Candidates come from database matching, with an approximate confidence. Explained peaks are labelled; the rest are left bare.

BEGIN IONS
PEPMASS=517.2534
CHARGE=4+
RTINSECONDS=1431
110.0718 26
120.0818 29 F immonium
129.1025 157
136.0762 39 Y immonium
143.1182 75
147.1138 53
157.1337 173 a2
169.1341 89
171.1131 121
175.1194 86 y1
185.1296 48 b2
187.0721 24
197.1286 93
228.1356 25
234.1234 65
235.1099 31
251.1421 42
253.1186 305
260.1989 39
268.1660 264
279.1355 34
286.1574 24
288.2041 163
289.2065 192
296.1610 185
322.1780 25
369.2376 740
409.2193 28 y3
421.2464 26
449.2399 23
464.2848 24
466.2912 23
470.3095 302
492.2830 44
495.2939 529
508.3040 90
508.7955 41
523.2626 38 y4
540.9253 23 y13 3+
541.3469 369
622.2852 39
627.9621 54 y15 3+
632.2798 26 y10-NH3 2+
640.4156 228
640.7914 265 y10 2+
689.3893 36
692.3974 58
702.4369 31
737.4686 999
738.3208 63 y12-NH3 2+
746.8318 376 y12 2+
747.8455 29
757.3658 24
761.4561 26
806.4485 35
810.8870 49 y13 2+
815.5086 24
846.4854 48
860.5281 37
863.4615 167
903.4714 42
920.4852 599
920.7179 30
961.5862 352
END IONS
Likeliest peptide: ALNFKPDWRNEGDNYAR (90%)
Modifications: none; Chemical formula: C91H132N28O28; Calculated monoisotopic mass: 2064.9766 Da; Mass error: +3.8 ppm; Intensity explained: 16%; Protein: Energy conserving hydrogenase A large subunit (ehaO, Q6LX90); Residues: 234-250; Species: Methanococcus maripaludis; Precursor neutral mass: 2064.984 Da; Residues the ladder does not order: A1-L2, N3-F4, P6-D7, W8-D13, Y15-A16

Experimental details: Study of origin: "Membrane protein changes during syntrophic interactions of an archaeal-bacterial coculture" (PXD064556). The study covers Nitratidesulfovibrio vulgaris str. Hildenborough and Methanococcus maripaludis S2. Recorded for this sample: treatment: monoculture; material: whole cells; medium: CCMA medium, anaerobic, 37 °C; time: stationary phase. The protein sample was treated with trypsin for digestion. These are HCD spectra acquired on Orbitrap Exploris 480.